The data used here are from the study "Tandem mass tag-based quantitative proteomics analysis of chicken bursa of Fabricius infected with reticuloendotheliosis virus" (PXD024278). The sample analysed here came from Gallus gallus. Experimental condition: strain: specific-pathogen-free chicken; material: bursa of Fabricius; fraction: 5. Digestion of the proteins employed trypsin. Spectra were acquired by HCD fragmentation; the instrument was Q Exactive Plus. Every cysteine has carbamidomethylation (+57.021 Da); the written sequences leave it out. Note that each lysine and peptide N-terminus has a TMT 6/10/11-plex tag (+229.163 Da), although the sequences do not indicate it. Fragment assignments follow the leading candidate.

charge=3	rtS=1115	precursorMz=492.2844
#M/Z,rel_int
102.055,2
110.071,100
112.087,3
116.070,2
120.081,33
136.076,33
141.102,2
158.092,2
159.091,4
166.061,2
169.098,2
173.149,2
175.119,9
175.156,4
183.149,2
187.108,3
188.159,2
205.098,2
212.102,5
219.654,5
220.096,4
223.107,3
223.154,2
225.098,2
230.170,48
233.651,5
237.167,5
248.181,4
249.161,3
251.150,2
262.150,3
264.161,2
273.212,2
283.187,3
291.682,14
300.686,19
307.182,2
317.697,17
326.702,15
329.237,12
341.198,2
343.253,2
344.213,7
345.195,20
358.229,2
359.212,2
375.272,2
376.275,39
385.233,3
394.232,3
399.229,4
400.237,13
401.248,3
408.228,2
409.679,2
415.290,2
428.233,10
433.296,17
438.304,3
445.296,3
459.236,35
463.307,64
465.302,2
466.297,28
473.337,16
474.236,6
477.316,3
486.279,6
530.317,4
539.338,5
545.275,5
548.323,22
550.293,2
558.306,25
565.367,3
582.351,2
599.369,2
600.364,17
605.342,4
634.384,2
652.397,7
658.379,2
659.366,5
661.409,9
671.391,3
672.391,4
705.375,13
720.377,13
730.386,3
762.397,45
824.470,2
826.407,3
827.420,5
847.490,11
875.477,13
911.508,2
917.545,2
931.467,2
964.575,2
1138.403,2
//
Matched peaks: 376.275 y1 +K; 463.307 y2 +S; 600.364 y3 +H; 300.686 y3(2+); 917.545 y6 +FGL; 344.213 b1 +N; 459.236 b2 +D; 558.306 b3 +V; 705.375 b4 +F; 762.397 b5 +G; 875.477 b6 +L; 550.293 b8(2+) +HS; 445.296 y2-18; 223.154 y2-18(2+); 582.351 y3-18; 291.682 y3-18(2+); 530.317 a3; 847.490 a6; 486.279 parent-18(3+); 205.098 FG internal; 225.098 HS internal; 251.150 LH internal; 110.071 imm H; 120.081 imm F; 230.170 cleaved tag
Shortlist:
  NDVFGLHSK [0.99]
Mods: only the fixed ones
Molecular formula: C61[13C]8H109N15[15N]2O18
Monoisotopic mass: 1473.8346 Da
Explained intensity: 55%
Bonds covered: 8 of 8
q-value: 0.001
Precursor neutral mass: 1473.831 Da
Order taken from the database: none